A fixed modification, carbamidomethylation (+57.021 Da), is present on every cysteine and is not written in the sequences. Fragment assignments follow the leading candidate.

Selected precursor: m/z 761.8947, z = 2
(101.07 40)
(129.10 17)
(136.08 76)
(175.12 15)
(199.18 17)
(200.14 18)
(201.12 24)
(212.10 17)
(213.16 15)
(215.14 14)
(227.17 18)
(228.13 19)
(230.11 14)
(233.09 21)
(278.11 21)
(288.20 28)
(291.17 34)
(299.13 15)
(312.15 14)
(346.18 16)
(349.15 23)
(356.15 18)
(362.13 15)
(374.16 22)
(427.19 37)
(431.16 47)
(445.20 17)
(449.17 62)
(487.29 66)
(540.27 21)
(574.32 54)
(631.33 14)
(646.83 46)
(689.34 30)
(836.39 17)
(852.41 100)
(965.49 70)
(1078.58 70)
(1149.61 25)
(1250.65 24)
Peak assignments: 101.07 is Imm-Q, 129.10 is y1-H2O, 136.08 is Imm-Y, 199.18 is internal LI-CO, 212.10 is internal QT-H2O, 227.17 is internal LI, 230.11 is internal QT, 291.17 is y3, 356.15 is b4-H2O, 374.16 is b4, 427.19 is b5-H2O, 445.20 is b5, 487.29 is y5, 540.27 is b6-H2O, 574.32 is y6, 689.34 is y7, 852.41 is y8, 965.49 is y9, 1078.58 is y10, 1149.61 is y11, 1250.65 is y12
Putative peptide: GSQTALIYDSPVSGK (prob. 99%)
Modifications: none
Calculated monoisotopic mass: 1521.7675 Da
Error: +4.8 ppm
Intensity explained: 64%
Backbone bonds with an ion: 9 of 14
Source protein: Acyl-CoA synthetase short-chain family member 3, mitochondrial (LOC116286480, A0A6P8H0F5)
Precursor neutral mass: 1521.775 Da

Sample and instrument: Source species: Actinia fragacea. Conditions of this sample: material: nematocysts; extract: SDT buffer protein extract, trypsin digest. Peptides were generated by digestion with trypsin. The measurements were made on Q Exactive HF.